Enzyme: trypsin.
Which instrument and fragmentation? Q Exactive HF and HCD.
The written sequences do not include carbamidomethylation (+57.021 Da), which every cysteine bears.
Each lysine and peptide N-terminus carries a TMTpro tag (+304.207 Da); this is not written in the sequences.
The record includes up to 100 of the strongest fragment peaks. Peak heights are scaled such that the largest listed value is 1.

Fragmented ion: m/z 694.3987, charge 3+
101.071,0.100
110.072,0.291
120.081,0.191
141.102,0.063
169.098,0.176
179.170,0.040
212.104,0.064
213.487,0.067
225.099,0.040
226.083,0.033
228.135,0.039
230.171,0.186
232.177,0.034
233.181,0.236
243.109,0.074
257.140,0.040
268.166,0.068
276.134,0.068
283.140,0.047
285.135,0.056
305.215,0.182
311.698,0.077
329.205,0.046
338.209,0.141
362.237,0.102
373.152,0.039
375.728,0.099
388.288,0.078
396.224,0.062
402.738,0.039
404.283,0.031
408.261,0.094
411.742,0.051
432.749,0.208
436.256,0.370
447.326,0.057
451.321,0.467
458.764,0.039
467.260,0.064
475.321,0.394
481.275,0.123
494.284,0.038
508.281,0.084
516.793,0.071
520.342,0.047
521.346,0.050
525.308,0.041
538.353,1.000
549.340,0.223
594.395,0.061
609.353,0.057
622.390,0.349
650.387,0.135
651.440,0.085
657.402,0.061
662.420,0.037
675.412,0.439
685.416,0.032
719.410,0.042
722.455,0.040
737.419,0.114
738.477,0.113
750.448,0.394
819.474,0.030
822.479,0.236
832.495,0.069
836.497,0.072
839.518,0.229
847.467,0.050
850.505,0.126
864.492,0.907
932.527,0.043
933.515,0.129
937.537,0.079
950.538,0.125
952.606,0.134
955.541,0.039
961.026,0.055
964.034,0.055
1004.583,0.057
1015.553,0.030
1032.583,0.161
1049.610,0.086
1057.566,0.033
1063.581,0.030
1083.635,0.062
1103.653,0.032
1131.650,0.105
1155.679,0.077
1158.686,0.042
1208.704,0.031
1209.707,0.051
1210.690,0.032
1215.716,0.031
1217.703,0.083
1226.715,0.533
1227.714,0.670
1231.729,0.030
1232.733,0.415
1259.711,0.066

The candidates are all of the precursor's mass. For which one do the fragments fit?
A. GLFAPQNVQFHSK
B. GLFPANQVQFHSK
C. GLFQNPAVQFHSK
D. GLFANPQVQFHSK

Answer: C
Looking at matched b and y ions, we get 15 for A, 15 for B, 19 for C and 15 for D.

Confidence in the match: 99%
Peak assignments: 451.321: y1+ | 538.353: y2+ | 675.412: y3+ | 338.209: y3++ | 822.479: y4+ | 411.742: y4++ | 950.538: y5+ | 1049.610: y6+ | 525.308: y6++ | 1217.703: y8+ | 609.353: y8++ | 362.237: b1+ | 475.321: b2+ | 622.390: b3+ | 750.448: b4+ | 864.492: b5+ | 1032.583: b7+ | 1131.650: b8+ | 1259.711: b9+ | 520.342: y2-H2O+ | 657.402: y3-H2O+ | 329.205: y3-H2O++ | 402.738: y4-H2O++ | 932.527: y5-H2O+ | 933.515: y5-NH3+ | 467.260: y5-NH3++ | 516.793: y6-NH3++ | 847.467: b5-NH3+ | 1015.553: b7-NH3+ | 447.326: a2+ | 594.395: a3+ | 722.455: a4+ | 836.497: a5+ | 1004.583: a7+ | 1103.653: a8+ | 141.102: int PA-CO | 169.098: int PA | 212.104: int NP | 225.099: int HS | 228.135: int VQ | 243.109: int QN | 257.140: int FH-CO | 268.166: int PAV | 276.134: int FQ | 283.140: int NPA | 285.135: int FH | 396.224: int PAVQ | 101.071: immonium Q | 110.072: immonium H | 120.081: immonium F | 305.215: tag ion